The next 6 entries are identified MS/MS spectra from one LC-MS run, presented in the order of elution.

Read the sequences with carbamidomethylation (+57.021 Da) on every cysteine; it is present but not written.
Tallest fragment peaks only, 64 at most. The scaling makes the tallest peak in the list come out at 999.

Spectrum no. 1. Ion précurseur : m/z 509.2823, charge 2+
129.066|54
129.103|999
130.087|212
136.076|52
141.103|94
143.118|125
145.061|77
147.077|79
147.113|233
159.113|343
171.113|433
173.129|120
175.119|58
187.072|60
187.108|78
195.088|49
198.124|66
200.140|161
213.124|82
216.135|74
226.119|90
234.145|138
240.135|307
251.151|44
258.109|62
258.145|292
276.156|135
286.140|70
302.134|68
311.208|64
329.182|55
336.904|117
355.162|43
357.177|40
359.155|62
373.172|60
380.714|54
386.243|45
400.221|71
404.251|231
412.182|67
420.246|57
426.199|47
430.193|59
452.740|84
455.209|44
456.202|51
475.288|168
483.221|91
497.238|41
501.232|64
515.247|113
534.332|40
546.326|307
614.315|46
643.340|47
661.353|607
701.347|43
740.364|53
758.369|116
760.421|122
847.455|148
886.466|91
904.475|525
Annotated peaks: 129.10: y1-H2O | 130.09: y1-NH3 | 143.12: a2 | 145.06: int. GS | 147.11: y1 | 159.11: int. SV-CO | 171.11: b2 | 187.07: int. DA | 187.11: int. SV | 200.14: int. AK | 240.14: b3-H2O | 258.11: int. DAA | 258.15: b3 | 276.16: y2 | 286.14: int. VDA | 302.13: int. SVD | 329.18: int. AKE | 357.18: int. VDAA | 359.16: int. GSVD | 373.17: int. SVDA | 380.71: y7++ | 386.24: y3-H2O | 400.22: int. AAKE | 404.25: y3 | 452.74: y9++ | 475.29: y4 | 546.33: y5 | 614.32: b7 | 643.34: y6-H2O | 661.35: y6 | 760.42: y7 | 847.46: y8 | 886.47: y9-H2O | 904.48: y9
Best candidate: IGSVDAAKEK
ID confidence: firm, 99%
Mods: none

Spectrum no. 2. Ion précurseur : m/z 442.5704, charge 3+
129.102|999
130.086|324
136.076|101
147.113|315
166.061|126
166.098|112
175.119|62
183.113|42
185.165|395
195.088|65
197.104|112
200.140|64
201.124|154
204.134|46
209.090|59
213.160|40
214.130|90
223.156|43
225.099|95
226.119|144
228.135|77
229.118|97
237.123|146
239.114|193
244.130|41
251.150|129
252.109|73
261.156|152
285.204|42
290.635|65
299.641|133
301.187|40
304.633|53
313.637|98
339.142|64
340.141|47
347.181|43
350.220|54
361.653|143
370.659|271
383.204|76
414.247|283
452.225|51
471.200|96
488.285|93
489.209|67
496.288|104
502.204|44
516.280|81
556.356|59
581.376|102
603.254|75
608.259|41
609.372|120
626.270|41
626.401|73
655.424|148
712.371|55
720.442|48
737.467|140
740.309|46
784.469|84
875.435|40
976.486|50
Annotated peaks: 129.10: y1-H2O | 130.09: y1-NH3 | 136.08: immonium Y | 147.11: y1 | 185.17: a2 | 213.16: b2 | 244.13: y2-NH3 | 261.16: y2 | 339.14: int. SHN | 350.22: b3 | 452.23: int. SHNL | 488.29: y4 | 489.21: int. HTYS | 502.20: int. YSHN | 712.37: y6 | 875.44: y7 | 976.49: y8
Best candidate: VIHTYSHNLNK
ID confidence: firm, 99%
Mods: none
Further peaks fit a co-eluting peptide: VEVVRPGK, 2+, precursor 442.27. Ions: 204.13: y2 | 229.12: b2 | 301.19: y3 | 556.36: y5 | 655.42: y6 | 784.47: y7

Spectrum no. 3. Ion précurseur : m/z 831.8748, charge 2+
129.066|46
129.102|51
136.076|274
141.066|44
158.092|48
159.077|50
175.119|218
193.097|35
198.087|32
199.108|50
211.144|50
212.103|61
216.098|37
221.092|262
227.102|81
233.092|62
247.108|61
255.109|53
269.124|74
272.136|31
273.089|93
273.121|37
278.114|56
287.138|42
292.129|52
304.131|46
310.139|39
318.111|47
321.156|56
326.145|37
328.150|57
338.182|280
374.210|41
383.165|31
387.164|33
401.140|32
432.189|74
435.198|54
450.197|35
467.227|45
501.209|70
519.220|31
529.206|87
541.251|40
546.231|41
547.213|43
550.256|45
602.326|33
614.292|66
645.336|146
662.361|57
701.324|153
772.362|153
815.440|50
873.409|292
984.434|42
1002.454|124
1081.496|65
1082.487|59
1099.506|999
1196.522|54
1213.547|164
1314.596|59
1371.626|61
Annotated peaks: 129.07: int. GA | 136.08: immonium Y | 141.07: int. GT-H2O | 158.09: y1-NH3 | 159.08: int. GT | 175.12: y1 | 193.10: a2 | 198.09: int. TN-H2O | 199.11: int. PE-CO | 212.10: int. NP | 216.10: int. TN | 221.09: b2 | 227.10: int. PE | 255.11: int. GTN-H2O | 273.12: int. GTN | 292.13: b3 | 310.14: int. PET-H2O | 321.16: y2-NH3 | 328.15: int. PET | 338.18: y2 | 432.19: b5-H2O | 450.20: b5 | 467.23: y3 | 541.25: y9-H2O++ | 546.23: b6-H2O | 547.21: b6-NH3 | 550.26: y9++ | 614.29: y4 | 701.32: y5 | 772.36: y6 | 873.41: y7 | 984.43: y8-H2O | 1002.45: y8 | 1081.50: y9-H2O | 1082.49: y9-NH3 | 1099.51: y9 | 1196.52: b12 | 1213.55: y10 | 1314.60: y11 | 1371.63: y12
Best candidate: YGAGTNPETASFEYR
ID confidence: firm, 99%
Mods: none

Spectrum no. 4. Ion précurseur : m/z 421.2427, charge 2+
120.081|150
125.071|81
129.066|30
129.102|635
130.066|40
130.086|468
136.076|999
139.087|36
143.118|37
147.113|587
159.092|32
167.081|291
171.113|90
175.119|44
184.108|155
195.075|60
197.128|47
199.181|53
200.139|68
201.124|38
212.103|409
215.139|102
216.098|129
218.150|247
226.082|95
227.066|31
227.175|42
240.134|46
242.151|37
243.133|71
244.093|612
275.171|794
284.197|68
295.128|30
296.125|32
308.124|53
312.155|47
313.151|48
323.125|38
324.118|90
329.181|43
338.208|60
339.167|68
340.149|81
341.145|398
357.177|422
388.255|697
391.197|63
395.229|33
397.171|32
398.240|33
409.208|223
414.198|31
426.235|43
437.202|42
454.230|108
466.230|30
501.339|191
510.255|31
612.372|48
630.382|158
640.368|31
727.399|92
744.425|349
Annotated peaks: 129.10: y1-H2O | 130.09: y1-NH3 | 147.11: y1 | 184.11: a2 | 195.08: b2-NH3 | 199.18: int. LL-CO | 212.10: b2 | 215.14: int. EL-CO | 227.18: int. LL | 242.15: int. LQ | 243.13: int. EL | 275.17: y2 | 313.15: a3 | 324.12: b3-NH3 | 341.15: b3 | 388.26: y3 | 426.24: a4 | 437.20: b4-NH3 | 454.23: b4 | 501.34: y4 | 612.37: y5-H2O | 630.38: y5
Best candidate: NPELLQK
ID confidence: good, 90%
Alternative assignments: PNELLQK (speculative, 10%)
The peaks leave doubt about the order of one residue pair.
Mods: none

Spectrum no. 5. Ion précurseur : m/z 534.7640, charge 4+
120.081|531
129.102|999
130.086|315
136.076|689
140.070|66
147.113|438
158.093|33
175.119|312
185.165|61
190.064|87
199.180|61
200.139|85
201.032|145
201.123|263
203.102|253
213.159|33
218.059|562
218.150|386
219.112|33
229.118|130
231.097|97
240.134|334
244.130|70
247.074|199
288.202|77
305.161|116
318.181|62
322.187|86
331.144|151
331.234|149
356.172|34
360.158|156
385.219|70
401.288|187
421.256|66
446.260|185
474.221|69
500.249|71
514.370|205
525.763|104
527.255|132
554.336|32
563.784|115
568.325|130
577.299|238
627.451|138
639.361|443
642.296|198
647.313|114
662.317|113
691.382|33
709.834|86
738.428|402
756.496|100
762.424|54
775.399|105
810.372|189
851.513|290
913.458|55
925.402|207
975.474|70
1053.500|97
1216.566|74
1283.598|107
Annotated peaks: 120.08: immonium F | 129.10: y1-H2O | 130.09: y1-NH3 | 136.08: immonium Y | 147.11: y1 | 200.14: y2-H2O | 201.12: y2-NH3 | 203.10: a2 | 218.15: y2 | 231.10: b2 | 331.23: y3 | 360.16: int. LMD | 385.22: int. DRL | 446.26: y4 | 474.22: b4 | 500.25: int. DRLD | 577.30: y5 | 642.30: b10++ | 1283.60: b10
Best candidate: TEKDYFDRLDYLMDIAK
ID confidence: firm, 99%
Mods: none

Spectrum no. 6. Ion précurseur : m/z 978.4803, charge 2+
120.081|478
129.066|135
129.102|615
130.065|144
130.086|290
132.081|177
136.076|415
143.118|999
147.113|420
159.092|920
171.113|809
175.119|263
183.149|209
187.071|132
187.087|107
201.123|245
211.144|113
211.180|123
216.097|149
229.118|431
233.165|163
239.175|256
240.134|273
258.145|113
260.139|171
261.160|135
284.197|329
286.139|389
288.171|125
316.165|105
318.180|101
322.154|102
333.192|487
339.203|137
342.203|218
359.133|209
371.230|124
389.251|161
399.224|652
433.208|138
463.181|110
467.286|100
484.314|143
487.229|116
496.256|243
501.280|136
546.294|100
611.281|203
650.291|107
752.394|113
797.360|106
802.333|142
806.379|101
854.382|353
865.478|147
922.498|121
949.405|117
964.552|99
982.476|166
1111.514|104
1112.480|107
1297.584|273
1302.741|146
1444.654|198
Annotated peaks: 120.08: immonium F | 129.10: y1-H2O | 130.09: y1-NH3 | 136.08: immonium Y | 143.12: a2 | 147.11: y1 | 159.09: immonium W | 171.11: b2 | 187.07: int. GE | 201.12: int. LD-CO | 229.12: int. LD | 233.17: int. LF-CO | 240.13: int. EK-H2O | 258.15: int. EK | 261.16: int. LF | 284.20: b3 | 316.17: y2-NH3 | 318.18: int. LFG | 333.19: y2 | 342.20: int. LLD | 359.13: int. GWD | 371.23: a4 | 399.22: b4 | 433.21: int. DLFG | 463.18: int. FGEE | 487.23: int. KGWD | 496.26: y3 | 611.28: y4 | 797.36: y5 | 854.38: y6 | 982.48: y7 | 1111.51: y8 | 1297.58: y10 | 1444.65: y11
Best candidate: GLLDLFGEEKGWDYWK
ID confidence: firm, 99%
Mods: none

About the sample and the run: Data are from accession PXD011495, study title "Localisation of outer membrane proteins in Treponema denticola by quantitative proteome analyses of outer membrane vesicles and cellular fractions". The sample was obtained from Treponema denticola ATCC 35405. Conditions of this sample: strain: ATCC 35405. Protease: trypsin. Instrument = Q Exactive.